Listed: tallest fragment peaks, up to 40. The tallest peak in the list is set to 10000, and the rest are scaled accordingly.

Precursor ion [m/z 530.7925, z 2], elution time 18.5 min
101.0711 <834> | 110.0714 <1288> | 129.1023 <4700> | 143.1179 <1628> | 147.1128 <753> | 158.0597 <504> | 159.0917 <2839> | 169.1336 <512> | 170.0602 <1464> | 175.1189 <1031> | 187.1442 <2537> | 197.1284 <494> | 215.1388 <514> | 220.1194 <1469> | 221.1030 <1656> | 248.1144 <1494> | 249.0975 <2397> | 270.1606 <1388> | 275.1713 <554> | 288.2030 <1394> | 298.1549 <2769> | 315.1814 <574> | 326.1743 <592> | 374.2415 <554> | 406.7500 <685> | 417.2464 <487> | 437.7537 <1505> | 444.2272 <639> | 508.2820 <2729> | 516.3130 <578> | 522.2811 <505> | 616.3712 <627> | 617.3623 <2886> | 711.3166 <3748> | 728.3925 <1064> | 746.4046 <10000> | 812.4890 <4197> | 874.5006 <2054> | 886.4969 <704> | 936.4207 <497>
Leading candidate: WKETVELR
Conf.: firm, 99%
Modified residues: none
Monoisotopic mass: 1059.5713 Da
Intensity explained: 42%
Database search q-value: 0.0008
Protein match: Acyl-ACP thioesterase (Amuc_1725, B2UMI7)
Location: 76-83
Neutral mass: 1059.570 Da
Peaks accounted for: 159.09 W immonium, 175.12 y1, 288.20 y2, 298.15 b2-NH3, 315.18 b2, 417.25 y3, 437.75 y7^2, 444.23 b3, 516.31 y4, 522.28 prec-NH3^2, 617.36 y5, 728.39 y6-H2O, 746.40 y6, 874.50 y7

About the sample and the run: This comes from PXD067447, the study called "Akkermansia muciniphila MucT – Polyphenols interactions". The sample under study is from Akkermansia muciniphila ATCC BAA-835. The sample: strain: MucT (ATCC BAA-835); material: cells; medium: basal medium; treatment: vehicle control; time: 12 h. Cleavage enzyme: trypsin. These are HCD spectra acquired on Orbitrap Exploris 480.